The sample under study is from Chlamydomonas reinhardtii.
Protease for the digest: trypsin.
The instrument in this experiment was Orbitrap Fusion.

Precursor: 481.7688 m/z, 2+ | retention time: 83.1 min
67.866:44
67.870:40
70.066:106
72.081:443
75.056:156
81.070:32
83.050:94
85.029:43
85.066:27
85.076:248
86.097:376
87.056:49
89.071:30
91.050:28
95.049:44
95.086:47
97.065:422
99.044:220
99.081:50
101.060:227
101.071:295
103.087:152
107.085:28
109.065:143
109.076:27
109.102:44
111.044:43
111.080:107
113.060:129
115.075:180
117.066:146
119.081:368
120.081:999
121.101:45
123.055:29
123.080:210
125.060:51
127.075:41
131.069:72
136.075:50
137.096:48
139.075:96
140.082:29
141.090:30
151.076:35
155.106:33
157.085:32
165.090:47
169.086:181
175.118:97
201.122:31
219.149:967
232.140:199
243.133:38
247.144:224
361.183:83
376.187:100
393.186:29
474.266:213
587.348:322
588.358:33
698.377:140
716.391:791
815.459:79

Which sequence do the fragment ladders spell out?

Precursor m/z = 481.7688, charge = 2+, neutral mass = 961.523 Da.

For the y series, read from the C-terminus and start from water plus a proton (19.018):
y1 175.118: +156.100 = R
y2 232.140: +57.022 = G
y3 361.183: +129.043 = E
y4 474.266: +113.083 = L/I
y5 587.348: +113.082 = L/I
y6 716.391: +129.043 = E
y7 815.459: +99.068 = V
Delta mass, final y ion to intact peptide (MH+): 147.07 = F

The b series is read from the N-terminus and starts from a proton (1.007):
b2 247.144: +246.137 = a gap that may be F + V (this step gives no order)
b3 376.187: +129.043 = E

For the matched peptide, FVELLEGR, the calculated mass is 961.523 Da. The mass differences alone cannot distinguish L from I.

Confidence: near certain, 99%
Peak assignments: 72.081 is imm(V); 86.097 is imm(L/I); 120.081 is imm(F); 175.118 is y(1); 219.149 is a(2); 232.140 is y(2); 243.133 is int(EL); 247.144 is b(2); 361.183 is y(3); 376.187 is b(3); 474.266 is y(4); 587.348 is y(5); 698.377 is y(6)-H2O; 716.391 is y(6); 815.459 is y(7)